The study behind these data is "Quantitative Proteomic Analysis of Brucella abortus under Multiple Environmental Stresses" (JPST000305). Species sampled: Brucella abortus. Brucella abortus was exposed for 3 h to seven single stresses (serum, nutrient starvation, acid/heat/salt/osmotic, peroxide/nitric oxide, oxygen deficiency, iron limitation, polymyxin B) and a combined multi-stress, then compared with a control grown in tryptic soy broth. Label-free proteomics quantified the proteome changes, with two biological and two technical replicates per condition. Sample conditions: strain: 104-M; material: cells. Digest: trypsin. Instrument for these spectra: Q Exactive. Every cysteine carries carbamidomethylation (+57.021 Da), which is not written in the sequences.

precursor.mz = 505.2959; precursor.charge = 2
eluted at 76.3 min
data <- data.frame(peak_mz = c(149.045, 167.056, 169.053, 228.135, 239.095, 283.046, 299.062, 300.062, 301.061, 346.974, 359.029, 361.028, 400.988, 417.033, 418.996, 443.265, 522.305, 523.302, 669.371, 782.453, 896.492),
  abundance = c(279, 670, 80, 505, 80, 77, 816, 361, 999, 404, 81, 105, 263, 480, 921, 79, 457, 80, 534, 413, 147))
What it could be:
1. LNLFSLFR - 99%
Mods: none
Calculated monoisotopic mass: 1008.5757 Da
Precursor error: +1.6 ppm
Bond coverage: 4 of 7
Protein: 7-alpha-hydroxysteroid dehydrogenase (BruAb1_1604, Q57BQ7)
Location: 117-124
Protein's organism: Brucella abortus
Measured neutral mass: 1008.577 Da
Residues whose order the peaks leave open: S5-R8
Labelled peaks: 669.371 = y5 | 228.135 = b2 | 522.305 = y4 | 782.453 = y6 | 896.492 = y7